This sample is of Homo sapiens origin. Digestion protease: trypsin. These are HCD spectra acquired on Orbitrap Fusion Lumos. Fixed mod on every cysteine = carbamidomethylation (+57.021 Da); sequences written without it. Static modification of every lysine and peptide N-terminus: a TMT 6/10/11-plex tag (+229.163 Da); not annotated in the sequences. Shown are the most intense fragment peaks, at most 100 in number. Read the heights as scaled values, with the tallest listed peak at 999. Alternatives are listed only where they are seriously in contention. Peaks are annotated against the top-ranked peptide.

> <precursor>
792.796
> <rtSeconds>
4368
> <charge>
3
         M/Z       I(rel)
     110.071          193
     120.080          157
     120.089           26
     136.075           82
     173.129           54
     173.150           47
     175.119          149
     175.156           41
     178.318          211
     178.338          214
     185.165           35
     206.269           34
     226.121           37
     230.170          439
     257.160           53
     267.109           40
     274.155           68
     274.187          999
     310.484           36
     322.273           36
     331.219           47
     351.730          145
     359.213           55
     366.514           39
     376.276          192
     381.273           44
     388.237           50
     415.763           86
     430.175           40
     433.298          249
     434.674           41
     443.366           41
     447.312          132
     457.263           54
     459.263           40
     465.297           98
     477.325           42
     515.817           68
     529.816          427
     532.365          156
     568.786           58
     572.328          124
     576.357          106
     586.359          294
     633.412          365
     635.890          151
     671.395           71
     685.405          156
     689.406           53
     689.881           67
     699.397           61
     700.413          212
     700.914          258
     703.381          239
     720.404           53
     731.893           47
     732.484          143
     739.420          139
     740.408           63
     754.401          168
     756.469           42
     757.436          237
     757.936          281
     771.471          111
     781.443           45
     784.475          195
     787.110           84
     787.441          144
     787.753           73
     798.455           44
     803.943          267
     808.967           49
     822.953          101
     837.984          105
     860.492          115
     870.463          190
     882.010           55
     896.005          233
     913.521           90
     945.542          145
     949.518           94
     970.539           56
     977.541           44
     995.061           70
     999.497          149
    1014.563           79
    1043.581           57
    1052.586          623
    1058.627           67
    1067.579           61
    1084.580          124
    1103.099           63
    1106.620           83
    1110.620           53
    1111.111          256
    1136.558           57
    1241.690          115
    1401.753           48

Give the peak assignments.
* 230.170 = cleaved tag
* 351.730 = b2++
* 376.276 = y1
* 415.763 = b3++
* 433.298 = y2
* 465.297 = b4++
* 529.816 = b5++
* 532.365 = y3
* 586.359 = b6++
* 633.412 = y4
* 635.890 = b7++
* 700.413 = b8++
* 700.914 = b8++ iso1
* 732.484 = y5
* 757.436 = b9++
* 757.936 = b9++ iso1
* 787.110 = prec-NH3+++
* 787.441 = prec-NH3+++ iso1
* 822.953 = b10++
* 837.984 = y13++
* 1058.627 = b5
* 1106.620 = y8

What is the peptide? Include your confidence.
#1 KDQVELVENMVTVGK [0.99]

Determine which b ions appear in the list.
b2, b3, b4, b5, b6, b7, b8, b9 and b10.

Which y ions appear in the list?
y1, y2, y3, y4, y5, y8 and y13.

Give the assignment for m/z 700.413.
Peak at m/z 700.413, assigned b8++: the first 8 residues (KDQVELVE), charge 2+.

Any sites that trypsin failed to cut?
1 (after K1).